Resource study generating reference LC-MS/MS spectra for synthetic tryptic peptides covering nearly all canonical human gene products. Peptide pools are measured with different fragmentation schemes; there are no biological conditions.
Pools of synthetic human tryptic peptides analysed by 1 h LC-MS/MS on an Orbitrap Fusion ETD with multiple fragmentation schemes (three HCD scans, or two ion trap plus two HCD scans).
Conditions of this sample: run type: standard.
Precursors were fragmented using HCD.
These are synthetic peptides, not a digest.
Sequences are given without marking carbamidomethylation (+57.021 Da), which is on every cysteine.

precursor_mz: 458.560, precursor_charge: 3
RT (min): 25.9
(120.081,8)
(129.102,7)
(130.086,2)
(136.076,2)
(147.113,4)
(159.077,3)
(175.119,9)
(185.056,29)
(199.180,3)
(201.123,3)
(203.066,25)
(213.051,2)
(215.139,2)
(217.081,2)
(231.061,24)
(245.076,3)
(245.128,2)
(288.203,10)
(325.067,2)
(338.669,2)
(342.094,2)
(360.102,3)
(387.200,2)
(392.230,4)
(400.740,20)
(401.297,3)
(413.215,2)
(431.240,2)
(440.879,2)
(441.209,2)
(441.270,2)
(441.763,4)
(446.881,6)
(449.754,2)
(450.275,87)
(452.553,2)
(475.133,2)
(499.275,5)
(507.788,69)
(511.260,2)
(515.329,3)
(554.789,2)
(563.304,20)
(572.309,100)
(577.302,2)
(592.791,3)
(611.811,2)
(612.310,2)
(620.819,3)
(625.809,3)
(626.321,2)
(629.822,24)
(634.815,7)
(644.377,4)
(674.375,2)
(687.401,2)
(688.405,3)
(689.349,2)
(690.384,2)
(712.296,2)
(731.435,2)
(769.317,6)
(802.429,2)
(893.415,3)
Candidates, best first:
1. DDEDVRENIIR [99%]
Mods: none; Chemical formula: C55H92N18O23; Theoretical neutral mass: 1372.6583 Da; Share of listed intensity explained: 76%; Backbone bonds with an ion: 9 of 10; Precursor neutral mass: 1372.658 Da
Peak annotations:
(120.081,8) unknown
(129.102,7) unknown
(130.086,2) unknown
(136.076,2) unknown
(147.113,4) unknown
(159.077,3) unknown
(175.119,9) y1
(185.056,29) unknown
(199.180,3) unknown
(201.123,3) unknown
(203.066,25) a2
(213.051,2) b2-H2O
(215.139,2) unknown
(217.081,2) DE-CO internal
(231.061,24) b2
(245.076,3) DE internal
(245.128,2) unknown
(288.203,10) y2
(325.067,2) unknown
(338.669,2) unknown
(342.094,2) b3-H2O
(360.102,3) b3
(387.200,2) unknown
(392.230,4) y6-NH3 2+
(400.740,20) y6 2+
(401.297,3) unknown
(413.215,2) unknown
(431.240,2) unknown
(440.879,2) unknown
(441.209,2) unknown
(441.270,2) y7-H2O 2+
(441.763,4) y7-NH3 2+
(446.881,6) unknown
(449.754,2) unknown
(450.275,87) y7 2+
(452.553,2) precursor-H2O 3+
(475.133,2) b4
(499.275,5) y8-NH3 2+
(507.788,69) y8 2+
(511.260,2) unknown
(515.329,3) y4
(554.789,2) unknown
(563.304,20) y9-H2O 2+
(572.309,100) y9 2+
(577.302,2) unknown
(592.791,3) unknown
(611.811,2) unknown
(612.310,2) unknown
(620.819,3) y10-H2O 2+
(625.809,3) unknown
(626.321,2) unknown
(629.822,24) y10 2+
(634.815,7) unknown
(644.377,4) y5
(674.375,2) unknown
(687.401,2) unknown
(688.405,3) unknown
(689.349,2) unknown
(690.384,2) unknown
(712.296,2) unknown
(731.435,2) unknown
(769.317,6) unknown
(802.429,2) unknown
(893.415,3) unknown